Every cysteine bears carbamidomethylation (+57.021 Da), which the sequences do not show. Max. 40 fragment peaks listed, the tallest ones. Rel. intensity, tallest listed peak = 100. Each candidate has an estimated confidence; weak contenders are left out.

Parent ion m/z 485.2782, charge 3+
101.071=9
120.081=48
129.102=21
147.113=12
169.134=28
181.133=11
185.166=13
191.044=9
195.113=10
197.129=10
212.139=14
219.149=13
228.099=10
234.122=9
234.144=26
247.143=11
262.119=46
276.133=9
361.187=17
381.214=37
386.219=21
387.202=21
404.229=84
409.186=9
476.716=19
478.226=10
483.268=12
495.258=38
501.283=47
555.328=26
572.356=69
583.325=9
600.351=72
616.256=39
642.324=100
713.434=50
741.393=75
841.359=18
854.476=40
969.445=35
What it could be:
#1 KFQPVIVFNFSK: 99%
Formula: C72H108N16O16
Calculated mass: 1452.8129 Da
Precursor error: -0.1 ppm
Bonds covered: 9 of 11
Neutral mass: 1452.813 Da
Interpreted peaks: 147.113: y1 | 234.144: y2 | 381.214: y3 | 495.258: y4 | 642.324: y5 | 741.393: y6 | 854.476: y7 | 404.229: b3 | 501.283: b4 | 600.351: b5 | 713.434: b6 | 129.102: y1-H2O | 478.226: y4-NH3 | 386.219: b3-H2O | 387.202: b3-NH3 | 483.268: b4-H2O | 583.325: b5-NH3 | 572.356: a5 | 169.134: internal-PV-CO | 197.129: internal-PV | 219.149: internal-VF-CO | 234.122: internal-FN-CO | 247.143: internal-VF | 262.119: internal-FN | 276.133: internal-FQ | 361.187: internal-VFN | 409.186: internal-FNF | 101.071: immonium Q | 120.081: immonium F

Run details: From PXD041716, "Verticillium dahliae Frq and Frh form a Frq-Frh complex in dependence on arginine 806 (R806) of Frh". Biological source: Verticillium dahliae JR2. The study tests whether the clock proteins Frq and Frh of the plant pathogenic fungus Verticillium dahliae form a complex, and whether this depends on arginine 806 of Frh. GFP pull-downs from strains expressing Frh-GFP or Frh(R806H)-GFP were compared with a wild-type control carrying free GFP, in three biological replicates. The sample: strain: JR2; material: mycelium; medium: simulated xylem medium; time: 2 days; extract: GFP pull-down eluate. Digestion protease: trypsin. The instrument was Q Exactive HF. Processing: isotope clusters collapsed and converted to charge 1; other peaks left as measured.